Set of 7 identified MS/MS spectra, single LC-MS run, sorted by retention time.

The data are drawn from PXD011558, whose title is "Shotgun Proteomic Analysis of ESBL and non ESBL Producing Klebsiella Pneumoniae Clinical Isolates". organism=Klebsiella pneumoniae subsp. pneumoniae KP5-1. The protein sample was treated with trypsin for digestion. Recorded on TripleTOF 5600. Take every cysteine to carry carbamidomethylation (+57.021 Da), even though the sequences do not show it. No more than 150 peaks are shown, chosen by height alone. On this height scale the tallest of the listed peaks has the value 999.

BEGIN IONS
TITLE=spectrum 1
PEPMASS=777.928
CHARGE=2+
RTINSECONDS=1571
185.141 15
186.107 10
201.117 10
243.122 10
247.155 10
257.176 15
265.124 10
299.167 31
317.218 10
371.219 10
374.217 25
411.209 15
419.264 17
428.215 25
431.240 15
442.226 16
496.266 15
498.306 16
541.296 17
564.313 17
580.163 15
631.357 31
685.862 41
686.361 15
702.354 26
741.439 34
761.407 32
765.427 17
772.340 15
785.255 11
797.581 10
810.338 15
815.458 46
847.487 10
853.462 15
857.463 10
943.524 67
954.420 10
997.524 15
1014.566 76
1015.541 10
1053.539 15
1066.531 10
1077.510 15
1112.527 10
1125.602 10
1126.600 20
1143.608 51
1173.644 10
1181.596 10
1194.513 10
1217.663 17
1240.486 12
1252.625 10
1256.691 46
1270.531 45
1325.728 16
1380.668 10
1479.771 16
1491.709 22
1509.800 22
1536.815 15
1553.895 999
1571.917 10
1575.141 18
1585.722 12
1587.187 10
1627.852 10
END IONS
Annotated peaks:
631.357 y5+
702.354 y6+ +A
815.458 y7+ +L
943.524 y8+ +Q
1014.566 y9+ +A
1143.608 y10+ +E
1256.691 y11+ +L
685.862 y12++ +N
299.167 b3+ +IAN
541.296 b5+ +LE
853.462 b8+ +AQL
1053.539 b10+ +AE
1252.625 b12+ +AQ
997.524 y9-NH3+
1125.602 y10-H2O+
1126.600 y10-NH3+
428.215 internal ANLE
442.226 internal LEAQ
686.361 y12++ 13C
Possible identities:
  IANLEAQLAEAQKR 99%
Elemental formula: C66H115N21O22
Intensity explained: 25%
Bond coverage: 10 of 13
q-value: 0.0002
From protein: Protein GrpE (grpE, A6TCM1)
Observed mass: 1553.841 Da

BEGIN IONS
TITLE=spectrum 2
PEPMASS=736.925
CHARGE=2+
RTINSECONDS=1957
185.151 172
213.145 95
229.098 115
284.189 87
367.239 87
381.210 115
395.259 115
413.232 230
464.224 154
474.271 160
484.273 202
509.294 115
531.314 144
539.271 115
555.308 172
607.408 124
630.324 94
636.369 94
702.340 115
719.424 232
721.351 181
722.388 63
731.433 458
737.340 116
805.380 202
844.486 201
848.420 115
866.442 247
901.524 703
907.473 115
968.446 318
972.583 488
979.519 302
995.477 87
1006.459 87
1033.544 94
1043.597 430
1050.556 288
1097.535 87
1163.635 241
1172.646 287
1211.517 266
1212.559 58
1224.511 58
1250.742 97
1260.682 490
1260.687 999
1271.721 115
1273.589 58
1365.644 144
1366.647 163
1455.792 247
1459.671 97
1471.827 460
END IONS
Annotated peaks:
381.210 y3+ +FSK
539.271 y5+ +SA
866.442 y8+ +NNV
979.519 y9+ +I
1050.556 y10+ +A
1163.635 y11+ +L
1260.687 y12+ +P
607.408 b6+
848.420 y8-H2O+
1033.544 y10-NH3+
395.259 internal IPLA
Possible identities:
  VIPLAINNVSAFSK 99%
Elemental formula: C68H113N17O19
Intensity explained: 25%
Bond coverage: 7 of 13
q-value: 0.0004
Observed mass: 1471.835 Da

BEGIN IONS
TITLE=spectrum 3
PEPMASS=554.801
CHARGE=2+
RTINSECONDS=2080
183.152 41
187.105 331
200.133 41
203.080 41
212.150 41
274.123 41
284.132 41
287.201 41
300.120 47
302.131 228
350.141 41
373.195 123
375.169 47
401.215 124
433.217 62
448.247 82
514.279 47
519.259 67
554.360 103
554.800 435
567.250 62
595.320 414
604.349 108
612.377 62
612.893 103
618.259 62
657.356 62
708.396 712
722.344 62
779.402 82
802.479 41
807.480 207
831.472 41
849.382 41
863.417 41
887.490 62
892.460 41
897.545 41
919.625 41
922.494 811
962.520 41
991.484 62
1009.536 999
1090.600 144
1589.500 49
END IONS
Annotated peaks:
448.247 y4+
595.320 y5+ +F
708.396 y6+ +L
807.480 y7+ +V
922.494 y8+ +D
1009.536 y9+ +S
187.105 b2+ +VS
302.131 b3+ +D
401.215 b4+ +V
514.279 b5+ +L
863.417 b8+ +FAM
962.520 b9+ +V
991.484 y9-H2O+
284.132 b3-H2O+
554.800 precursor++
203.080 internal AM
Possible identities:
  VSDVLFAMVK 99%
Elemental formula: C51H85N11O14S
Intensity explained: 72%
Bond coverage: 8 of 9
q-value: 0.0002
Observed mass: 1107.587 Da

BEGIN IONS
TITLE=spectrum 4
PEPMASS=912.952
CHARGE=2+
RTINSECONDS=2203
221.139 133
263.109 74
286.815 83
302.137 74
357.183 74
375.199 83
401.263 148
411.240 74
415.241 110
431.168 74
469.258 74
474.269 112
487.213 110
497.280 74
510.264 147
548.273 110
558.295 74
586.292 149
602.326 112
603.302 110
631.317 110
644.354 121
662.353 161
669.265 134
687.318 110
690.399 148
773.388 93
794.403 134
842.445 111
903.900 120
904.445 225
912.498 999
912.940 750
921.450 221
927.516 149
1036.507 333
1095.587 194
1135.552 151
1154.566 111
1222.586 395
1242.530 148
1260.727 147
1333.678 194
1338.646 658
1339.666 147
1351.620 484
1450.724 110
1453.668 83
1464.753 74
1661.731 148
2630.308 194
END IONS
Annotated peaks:
921.450 y8+
1036.507 y9+ +D
1135.552 y10+ +V
1222.586 y11+ +S
1351.620 y12+ +E
1450.724 y13+ +V
375.199 b3+ +LFN
474.269 b4+ +V
603.302 b5+ +E
904.445 b8+ +SVD
1333.678 y12-H2O+
357.183 b3-H2O+
586.292 b5-NH3+
912.940 precursor++
431.168 internal ESVD
Possible identities:
  LFNVESVDLEFSNGVR 90%
Elemental formula: C81H125N21O27
Intensity explained: 38%
Bond coverage: 6 of 15
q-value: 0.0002
Observed mass: 1823.889 Da

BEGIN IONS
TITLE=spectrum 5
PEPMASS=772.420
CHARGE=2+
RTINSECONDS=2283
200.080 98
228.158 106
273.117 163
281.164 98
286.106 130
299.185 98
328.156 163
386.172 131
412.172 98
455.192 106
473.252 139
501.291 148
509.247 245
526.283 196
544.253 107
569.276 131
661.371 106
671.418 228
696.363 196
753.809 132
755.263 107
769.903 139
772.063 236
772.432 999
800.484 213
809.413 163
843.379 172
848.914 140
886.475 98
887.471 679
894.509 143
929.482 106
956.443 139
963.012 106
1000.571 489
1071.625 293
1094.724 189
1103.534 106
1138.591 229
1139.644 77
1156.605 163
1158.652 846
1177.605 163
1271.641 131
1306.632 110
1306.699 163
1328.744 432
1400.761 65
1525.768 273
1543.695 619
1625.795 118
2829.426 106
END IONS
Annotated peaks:
671.418 y7+
800.484 y8+ +E
887.471 y9+ +S
1000.571 y10+ +L
1071.625 y11+ +A
1158.652 y12+ +S
1328.744 y14+ +GL
273.117 b3+ +SQG
473.252 b5+ +LS
544.253 b6+ +A
1156.605 b12+
299.185 y3-H2O+
1138.591 b12-H2O+
Possible identities:
  SQGLSALSEAVLAAAR 99%
Elemental formula: C65H114N20O23
Intensity explained: 38%
Bond coverage: 9 of 15
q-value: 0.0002
From protein: Fe-S metabolism associated domain-containing protein (ygdK, A6TD92)
Observed mass: 1542.825 Da

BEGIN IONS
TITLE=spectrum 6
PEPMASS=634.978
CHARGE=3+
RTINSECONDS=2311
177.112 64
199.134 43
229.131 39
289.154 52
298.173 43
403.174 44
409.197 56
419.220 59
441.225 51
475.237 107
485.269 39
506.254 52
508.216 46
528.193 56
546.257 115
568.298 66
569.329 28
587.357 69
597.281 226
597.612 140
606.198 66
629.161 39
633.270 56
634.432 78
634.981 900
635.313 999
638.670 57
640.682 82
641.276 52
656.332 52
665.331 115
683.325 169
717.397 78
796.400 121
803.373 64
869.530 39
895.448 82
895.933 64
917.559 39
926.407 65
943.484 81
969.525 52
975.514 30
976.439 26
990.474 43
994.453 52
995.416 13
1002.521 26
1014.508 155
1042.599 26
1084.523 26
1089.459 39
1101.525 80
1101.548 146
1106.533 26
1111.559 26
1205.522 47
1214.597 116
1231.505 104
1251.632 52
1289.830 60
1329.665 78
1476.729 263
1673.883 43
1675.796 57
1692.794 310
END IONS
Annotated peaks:
289.154 y2+ +NR
475.237 y4+ +GE
546.257 y5+ +A
683.325 y6+ +H
796.400 y7+ +L
943.484 y8+ +F
1014.508 y9+ +A
1101.548 y10+ +S
1214.597 y11+ +L
1329.665 y12+ +D
665.331 y12++
1476.729 y13+ +F
803.373 y14++ +E
1692.794 y15+ +S
895.448 y16++ +P
597.281 y16+++
298.173 b3+ +LPS
1084.523 y10-NH3+
656.332 y12-H2O++
1675.796 y15-NH3+
409.197 b4-H2O+
634.981 precursor+++
597.612 y16+++ 13C
635.313 precursor+++ 13C
Possible identities:
  LPSEFDLSAFLHAGENR 99%
Elemental formula: C85H127N23O27
Intensity explained: 68%
Bond coverage: 14 of 16
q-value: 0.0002
Observed mass: 1901.912 Da

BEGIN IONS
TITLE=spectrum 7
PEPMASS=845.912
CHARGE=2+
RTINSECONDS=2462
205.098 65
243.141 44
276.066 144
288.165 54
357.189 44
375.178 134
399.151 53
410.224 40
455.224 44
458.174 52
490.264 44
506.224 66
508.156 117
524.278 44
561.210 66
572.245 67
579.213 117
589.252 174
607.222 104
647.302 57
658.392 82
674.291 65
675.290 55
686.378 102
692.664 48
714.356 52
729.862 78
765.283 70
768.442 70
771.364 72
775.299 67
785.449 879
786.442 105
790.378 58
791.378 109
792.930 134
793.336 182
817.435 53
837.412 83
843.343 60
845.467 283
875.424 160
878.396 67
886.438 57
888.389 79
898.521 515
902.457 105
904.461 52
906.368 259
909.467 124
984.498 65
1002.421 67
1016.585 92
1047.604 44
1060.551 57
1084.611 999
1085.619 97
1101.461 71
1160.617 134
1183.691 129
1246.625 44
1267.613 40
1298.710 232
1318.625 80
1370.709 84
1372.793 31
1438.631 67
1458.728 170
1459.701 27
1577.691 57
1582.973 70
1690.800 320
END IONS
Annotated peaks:
490.264 y4+
785.449 y7+ +PVV
898.521 y8+ +L
1084.611 y9+ +W
1183.691 y10+ +V
1298.710 y11+ +D
1458.728 y12+ +C
729.862 y12++
508.156 b4+
607.222 b5+ +V
906.368 b7+ +WL
768.442 y7-NH3+
775.299 b6-H2O+
888.389 b7-H2O+
205.098 a2+
878.396 a7+
837.412 precursor-NH3++
276.066 internal CD
561.210 internal CDVW
786.442 y7+ 13C
1085.619 y9+ 13C
Possible identities:
  TMCDVWLPVVDSLR 99%
Elemental formula: C74H119N19O22S2
Intensity explained: 51%
Bond coverage: 7 of 13
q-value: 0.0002
Observed mass: 1689.809 Da